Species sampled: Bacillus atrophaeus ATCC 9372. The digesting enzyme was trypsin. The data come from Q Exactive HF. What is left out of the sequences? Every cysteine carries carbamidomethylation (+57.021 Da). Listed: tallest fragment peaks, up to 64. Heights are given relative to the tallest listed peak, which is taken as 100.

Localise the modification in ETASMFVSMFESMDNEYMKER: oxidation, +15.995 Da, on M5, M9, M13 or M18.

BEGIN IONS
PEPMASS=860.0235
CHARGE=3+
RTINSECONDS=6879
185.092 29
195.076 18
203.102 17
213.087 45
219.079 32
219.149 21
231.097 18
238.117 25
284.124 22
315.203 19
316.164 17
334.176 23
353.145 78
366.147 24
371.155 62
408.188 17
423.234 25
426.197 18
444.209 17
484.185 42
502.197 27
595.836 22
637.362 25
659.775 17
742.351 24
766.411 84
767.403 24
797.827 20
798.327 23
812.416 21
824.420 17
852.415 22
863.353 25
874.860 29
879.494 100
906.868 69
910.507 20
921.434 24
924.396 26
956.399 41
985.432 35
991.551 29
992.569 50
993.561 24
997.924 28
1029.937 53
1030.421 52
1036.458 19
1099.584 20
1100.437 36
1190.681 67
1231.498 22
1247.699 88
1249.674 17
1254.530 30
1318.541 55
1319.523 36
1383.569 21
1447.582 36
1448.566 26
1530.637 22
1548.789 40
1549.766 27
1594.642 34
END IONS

There is a fit between y5 at 742.351 and y7 at 985.432 and M18, and none between y5 at 742.351 and y7 at 985.432 and M13. The assignment to M18 agrees with y7 at 985.432, y10 at 1318.541 and y11 at 1447.582, while the assignment to M9 does not. A modification at M18 accounts for y14^2+ at 906.868, y16^2+ at 1029.937 and y10 at 1318.541, whereas one at M5 does not. The site is M18, and the peptide is written ETASMFVSMFESMDNEYM(+15.99)KER.

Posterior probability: 0.99
Peak identities: y5 (742.351), y7 (985.432), y9 (1231.498), y10 (1318.541), y10^2+ (659.775), y11 (1447.582), y12 (1594.642), y12^2+ (797.827), y13^2+ (863.353), y14^2+ (906.868), y15^2+ (956.399), y16^2+ (1029.937), b2 (231.097), y14-64^2+ (874.860), y15-64^2+ (924.396), b2-18 (213.087), b3-18 (284.124), b4-18 (371.155), b5-18 (502.197), a2 (203.102), int(FVS-18) (316.164), int(FVS) (334.176), int(SMF) (366.147), y12^2+ iso1 (798.327)